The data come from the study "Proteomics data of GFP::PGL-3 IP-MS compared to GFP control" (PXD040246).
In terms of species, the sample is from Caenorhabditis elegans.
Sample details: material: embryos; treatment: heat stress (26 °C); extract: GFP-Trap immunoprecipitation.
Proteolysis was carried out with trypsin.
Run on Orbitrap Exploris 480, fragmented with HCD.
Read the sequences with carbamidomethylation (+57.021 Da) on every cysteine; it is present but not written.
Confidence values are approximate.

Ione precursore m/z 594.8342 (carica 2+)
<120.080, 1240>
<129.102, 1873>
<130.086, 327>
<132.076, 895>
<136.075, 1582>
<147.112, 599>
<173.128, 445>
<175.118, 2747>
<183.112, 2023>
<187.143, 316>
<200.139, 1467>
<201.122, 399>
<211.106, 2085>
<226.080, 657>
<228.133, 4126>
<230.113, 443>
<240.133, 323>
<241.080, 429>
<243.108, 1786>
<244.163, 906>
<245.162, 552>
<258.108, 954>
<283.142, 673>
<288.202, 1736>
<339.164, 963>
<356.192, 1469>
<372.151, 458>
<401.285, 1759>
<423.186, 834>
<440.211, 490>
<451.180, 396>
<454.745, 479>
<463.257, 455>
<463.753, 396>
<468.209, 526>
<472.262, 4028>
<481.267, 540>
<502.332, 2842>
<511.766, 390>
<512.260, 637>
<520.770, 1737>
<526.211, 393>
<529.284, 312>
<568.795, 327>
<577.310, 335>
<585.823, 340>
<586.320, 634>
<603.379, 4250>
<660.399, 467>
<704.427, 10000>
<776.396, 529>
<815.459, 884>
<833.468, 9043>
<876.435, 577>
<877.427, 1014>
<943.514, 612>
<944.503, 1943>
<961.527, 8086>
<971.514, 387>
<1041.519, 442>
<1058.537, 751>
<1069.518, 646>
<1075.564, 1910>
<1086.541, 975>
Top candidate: LNQETTTLLR (near certain)
PTMs: none | Chemical formula: C50H89N15O18 | Calculated monoisotopic mass: 1187.6510 Da | Explained intensity: 73% | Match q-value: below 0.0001 | Source protein: E3 UFM1-protein ligase 1 homolog (ufl-1, Q17750) | Measured neutral mass: 1187.654 Da | Order taken from the database: none
Annotated peaks:
<120.080, 1240> none
<129.102, 1873> none
<130.086, 327> none
<132.076, 895> none
<136.075, 1582> none
<147.112, 599> none
<173.128, 445> none
<175.118, 2747> y1
<183.112, 2023> none
<187.143, 316> none
<200.139, 1467> a2
<201.122, 399> none
<211.106, 2085> b2-NH3
<226.080, 657> none
<228.133, 4126> b2
<230.113, 443> internal QE-CO
<240.133, 323> none
<241.080, 429> none
<243.108, 1786> internal NQ
<244.163, 906> none
<245.162, 552> none
<258.108, 954> internal QE
<283.142, 673> none
<288.202, 1736> y2
<339.164, 963> b3-NH3
<356.192, 1469> b3
<372.151, 458> internal NQE
<401.285, 1759> y3
<423.186, 834> none
<440.211, 490> none
<451.180, 396> none
<454.745, 479> none
<463.257, 455> none
<463.753, 396> none
<468.209, 526> b4-NH3
<472.262, 4028> y8-H2O(2+)
<481.267, 540> y8(2+)
<502.332, 2842> y4
<511.766, 390> none
<512.260, 637> none
<520.770, 1737> none
<526.211, 393> none
<529.284, 312> y9-H2O(2+)
<568.795, 327> none
<577.310, 335> none
<585.823, 340> precursor-H2O(2+)
<586.320, 634> precursor-NH3(2+)
<603.379, 4250> y5
<660.399, 467> none
<704.427, 10000> y6
<776.396, 529> none
<815.459, 884> y7-H2O
<833.468, 9043> y7
<876.435, 577> none
<877.427, 1014> none
<943.514, 612> y8-H2O
<944.503, 1943> y8-NH3
<961.527, 8086> y8
<971.514, 387> none
<1041.519, 442> none
<1058.537, 751> y9-NH3
<1069.518, 646> none
<1075.564, 1910> y9
<1086.541, 975> none